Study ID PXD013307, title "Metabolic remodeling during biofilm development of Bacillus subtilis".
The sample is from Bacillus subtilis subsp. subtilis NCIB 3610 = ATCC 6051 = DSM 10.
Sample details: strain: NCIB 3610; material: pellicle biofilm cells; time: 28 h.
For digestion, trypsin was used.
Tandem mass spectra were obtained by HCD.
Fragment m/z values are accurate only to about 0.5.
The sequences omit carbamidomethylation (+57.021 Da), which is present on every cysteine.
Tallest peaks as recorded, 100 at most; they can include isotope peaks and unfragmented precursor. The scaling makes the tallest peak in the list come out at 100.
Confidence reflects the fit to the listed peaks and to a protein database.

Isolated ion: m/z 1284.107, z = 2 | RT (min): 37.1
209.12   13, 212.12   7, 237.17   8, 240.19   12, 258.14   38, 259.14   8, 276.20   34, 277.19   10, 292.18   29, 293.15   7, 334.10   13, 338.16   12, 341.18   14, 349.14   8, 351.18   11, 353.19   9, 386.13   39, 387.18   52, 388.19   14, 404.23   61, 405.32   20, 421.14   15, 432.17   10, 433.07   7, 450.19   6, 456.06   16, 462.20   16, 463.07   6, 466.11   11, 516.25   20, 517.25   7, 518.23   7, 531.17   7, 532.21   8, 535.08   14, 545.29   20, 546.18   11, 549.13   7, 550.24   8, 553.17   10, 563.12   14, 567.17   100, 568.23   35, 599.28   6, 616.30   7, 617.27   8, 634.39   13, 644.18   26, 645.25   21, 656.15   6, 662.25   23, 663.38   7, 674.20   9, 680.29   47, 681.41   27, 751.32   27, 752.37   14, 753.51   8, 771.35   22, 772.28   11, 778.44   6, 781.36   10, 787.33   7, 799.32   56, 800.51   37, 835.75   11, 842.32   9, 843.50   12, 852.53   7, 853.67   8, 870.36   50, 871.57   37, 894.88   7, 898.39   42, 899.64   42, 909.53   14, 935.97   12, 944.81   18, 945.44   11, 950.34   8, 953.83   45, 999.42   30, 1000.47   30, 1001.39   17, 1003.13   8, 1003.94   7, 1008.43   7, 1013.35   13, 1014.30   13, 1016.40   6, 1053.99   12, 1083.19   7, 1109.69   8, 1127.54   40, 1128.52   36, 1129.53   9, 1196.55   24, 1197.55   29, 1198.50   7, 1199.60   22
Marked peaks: 276.20: y2 +EK, 404.23: y3 +Q, 567.17: y4 +Y, 680.29: y5 +L, 751.32: y6 +A, 898.39: y7 +F, 1013.35: y8 +D, 953.83: y17++, 1003.13: y18++ +V, 334.10: b3 +LGY, 462.20: b4 +Q, 563.12: b5 +T, 662.25: b6 +V, 799.32: b7 +H, 870.36: b8 +A, 999.42: b9 +E, 1127.54: b10 +Q, 386.13: y3-H2O, 549.13: y4-H2O, 545.29: b5-H2O, 644.18: b6-H2O, 781.36: b7-H2O, 1196.55: b11-H2O, 1197.55: b11-NH3, 771.35: a7, 842.32: a8, 405.32: y3 isotope, 463.07: b4 isotope, 568.23: y4 isotope, 663.38: b6 isotope, 681.41: y5 isotope, 752.37: y6 isotope, 800.51: b7 isotope, 1128.52: b10 isotope, 1198.50: b11-NH3 isotope
Proposed peptide: LGYQTVHAEQSPGGEDFALYQEK [0.99]
Chemical formula: C114H167N29O39
Calculated mass: 2566.1976 Da
Share of listed intensity explained: 54%
Organism: Bacillus subtilis
Order not fixed by the main ion series: L1-Y3, S11-E15, E22-K23